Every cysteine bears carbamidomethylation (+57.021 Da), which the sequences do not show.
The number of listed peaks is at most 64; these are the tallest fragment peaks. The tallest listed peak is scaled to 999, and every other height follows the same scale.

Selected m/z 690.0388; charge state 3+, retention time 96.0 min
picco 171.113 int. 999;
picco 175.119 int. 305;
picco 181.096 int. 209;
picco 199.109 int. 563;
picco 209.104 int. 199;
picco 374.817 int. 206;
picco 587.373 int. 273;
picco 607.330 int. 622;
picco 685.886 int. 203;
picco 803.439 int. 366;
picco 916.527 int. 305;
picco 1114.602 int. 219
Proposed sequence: LWHAVPSYPTISEIWLR
How sure: 90%
Alternative assignments: none in contention
Modifications: none
Elemental formula: C100H146N24O24
Precursor mass error: +0.2 ppm
Explained intensity: 86%
Bonds covered: 5 of 16
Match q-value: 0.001
Measured neutral mass: 2067.095 Da
Order not shown by the fragments: L1-V5, P6-T10, S12-E13, I14-L16
What each peak is:
171.113 internal AV
607.330 b5
199.109 internal PT
803.439 y6
916.527 y7
175.119 y1
587.373 y4
181.096 internal PT-H2O
209.104 internal HA

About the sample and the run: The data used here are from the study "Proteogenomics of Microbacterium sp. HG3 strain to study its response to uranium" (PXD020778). Source species: Microbacterium sp. Sample conditions: strain: HG3. Digestion was done with trypsin. Note that the instrument was Q Exactive HF.